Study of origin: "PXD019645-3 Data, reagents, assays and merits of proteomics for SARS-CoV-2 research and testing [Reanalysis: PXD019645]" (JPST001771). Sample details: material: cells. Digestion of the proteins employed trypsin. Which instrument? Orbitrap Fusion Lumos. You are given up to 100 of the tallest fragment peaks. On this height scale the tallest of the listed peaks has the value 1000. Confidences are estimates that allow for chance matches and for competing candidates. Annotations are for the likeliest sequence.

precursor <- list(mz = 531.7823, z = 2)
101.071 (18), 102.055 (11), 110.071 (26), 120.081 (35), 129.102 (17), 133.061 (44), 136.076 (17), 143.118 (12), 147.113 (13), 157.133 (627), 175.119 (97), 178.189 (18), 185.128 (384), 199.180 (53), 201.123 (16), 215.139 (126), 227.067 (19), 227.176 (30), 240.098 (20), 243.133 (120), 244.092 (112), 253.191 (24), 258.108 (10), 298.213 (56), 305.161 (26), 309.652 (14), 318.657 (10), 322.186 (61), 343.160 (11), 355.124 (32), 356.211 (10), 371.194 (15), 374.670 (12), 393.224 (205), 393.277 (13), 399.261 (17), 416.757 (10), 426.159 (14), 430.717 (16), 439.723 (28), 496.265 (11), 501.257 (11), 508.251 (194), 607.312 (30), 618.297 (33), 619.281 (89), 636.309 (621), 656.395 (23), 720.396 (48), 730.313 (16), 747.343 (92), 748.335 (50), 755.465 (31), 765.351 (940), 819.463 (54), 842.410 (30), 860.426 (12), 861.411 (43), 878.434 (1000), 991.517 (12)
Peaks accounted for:
175.119 → y1 +R
322.186 → y2 +F
393.224 → y3 +A
508.251 → y4 +D
636.309 → y5 +Q
318.657 → y5++
765.351 → y6 +E
878.434 → y7 +L
439.723 → y7++
991.517 → y8 +L
496.265 → y8++
185.128 → b2 +AL
298.213 → b3 +L
305.161 → y2-NH3
618.297 → y5-H2O
619.281 → y5-NH3
309.652 → y5-H2O++
747.343 → y6-H2O
374.670 → y6-NH3++
860.426 → y7-H2O
861.411 → y7-NH3
430.717 → y7-H2O++
157.133 → a2
199.180 → int. LL-CO
215.139 → int. LE-CO
227.176 → int. LL
240.098 → int. EQ-H2O
243.133 → int. LE
244.092 → int. QD
258.108 → int. EQ
371.194 → int. LEQ
101.071 → immonium Q
102.055 → immonium E
120.081 → immonium F
Top hit: ALLEQDAFR, probability 99%
Modified residues: none; Elemental formula: C47H75N13O15; Calculated monoisotopic mass: 1061.5506 Da; Precursor error: -0.5 ppm; Intensity explained: 89%; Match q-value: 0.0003; Precursor neutral mass: 1061.550 Da; Residues the ladder does not order: none